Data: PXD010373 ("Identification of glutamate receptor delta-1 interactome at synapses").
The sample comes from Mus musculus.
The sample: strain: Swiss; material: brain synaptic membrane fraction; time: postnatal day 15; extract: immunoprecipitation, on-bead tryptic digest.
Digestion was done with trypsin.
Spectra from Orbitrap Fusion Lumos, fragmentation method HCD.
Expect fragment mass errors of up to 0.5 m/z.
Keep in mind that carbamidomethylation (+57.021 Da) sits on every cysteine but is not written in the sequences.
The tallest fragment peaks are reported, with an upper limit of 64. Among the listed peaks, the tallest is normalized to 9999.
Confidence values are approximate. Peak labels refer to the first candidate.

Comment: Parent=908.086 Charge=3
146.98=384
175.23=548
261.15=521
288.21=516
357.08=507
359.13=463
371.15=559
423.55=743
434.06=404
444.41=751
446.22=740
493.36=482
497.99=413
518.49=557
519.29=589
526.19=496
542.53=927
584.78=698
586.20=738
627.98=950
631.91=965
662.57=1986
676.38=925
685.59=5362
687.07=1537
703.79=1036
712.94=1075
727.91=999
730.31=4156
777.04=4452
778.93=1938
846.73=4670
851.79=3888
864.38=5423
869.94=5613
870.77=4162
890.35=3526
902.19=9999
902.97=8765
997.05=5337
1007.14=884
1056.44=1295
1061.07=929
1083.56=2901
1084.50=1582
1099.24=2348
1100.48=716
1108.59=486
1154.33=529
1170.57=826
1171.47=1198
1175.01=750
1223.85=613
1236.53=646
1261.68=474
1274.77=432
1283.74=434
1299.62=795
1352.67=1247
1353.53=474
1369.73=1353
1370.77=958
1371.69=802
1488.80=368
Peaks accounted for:
ion	m/z
y1+ +R	175.23
y2+ +L	288.21
y7+	730.31
y10+ +PQQ	1083.56
y11+ +S	1170.57
y16++	869.94
y23+++	846.73
b10+	1099.24
b11+ +H	1236.53
b12++ +S	662.57
b13++ +T	712.94
b14++ +Q	777.04
b18++	997.05
b24++	1274.77
y3-H2O+	357.08
y20-H2O++	1061.07
b13-H2O++	703.79
precursor-H2O+++	902.19
y10+ iso1	1084.50
Match: SPDQRSEPSDHSTQSPQQPSNGSLR, 99%
Modifications: none; Elemental formula: C108H172N38O45; Calculated monoisotopic mass: 2721.2339 Da; Matched intensity: 45%; Bonds covered: 11 of 24; From protein: Tight junction protein 1 (Tjp1, P39447); Precursor neutral mass: 2721.236 Da